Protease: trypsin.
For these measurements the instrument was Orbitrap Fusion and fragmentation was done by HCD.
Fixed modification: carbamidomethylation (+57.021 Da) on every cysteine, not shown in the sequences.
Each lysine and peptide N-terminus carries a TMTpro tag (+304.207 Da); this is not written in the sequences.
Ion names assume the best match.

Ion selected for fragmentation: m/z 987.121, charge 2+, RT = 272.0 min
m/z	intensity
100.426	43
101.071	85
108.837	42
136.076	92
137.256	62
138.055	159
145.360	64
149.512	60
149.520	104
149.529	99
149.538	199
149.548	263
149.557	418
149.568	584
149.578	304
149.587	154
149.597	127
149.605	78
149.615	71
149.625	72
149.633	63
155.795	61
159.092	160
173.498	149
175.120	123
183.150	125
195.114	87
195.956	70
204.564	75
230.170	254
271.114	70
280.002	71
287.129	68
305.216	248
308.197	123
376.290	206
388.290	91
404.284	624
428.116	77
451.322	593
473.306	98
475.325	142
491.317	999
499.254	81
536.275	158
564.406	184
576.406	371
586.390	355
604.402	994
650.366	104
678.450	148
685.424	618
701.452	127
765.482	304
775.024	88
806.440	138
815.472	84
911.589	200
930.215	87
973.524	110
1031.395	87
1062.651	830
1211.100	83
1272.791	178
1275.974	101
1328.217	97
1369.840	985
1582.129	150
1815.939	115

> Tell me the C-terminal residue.
Lysine (K)

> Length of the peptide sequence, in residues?
Peptide length = 13 residues.

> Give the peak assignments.
- int(PP), 195.11
- intact tag, 305.22
- int(LPP), 308.20
- a1, 376.29
- b1, 404.28
- y1, 451.32
- b2-18, 473.31
- b2, 491.32
- int(PTVSN), 499.25
- y2, 564.41
- a3, 576.41
- b3-18, 586.39
- b3, 604.40
- y3, 678.45
- y10^2, 685.42
- b4, 701.45
- y4, 765.48
- b6, 911.59
- y7, 1062.65
- y9, 1272.79
- y10, 1369.84

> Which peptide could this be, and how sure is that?
VSLPPIPTVSNIK (confidence 99%)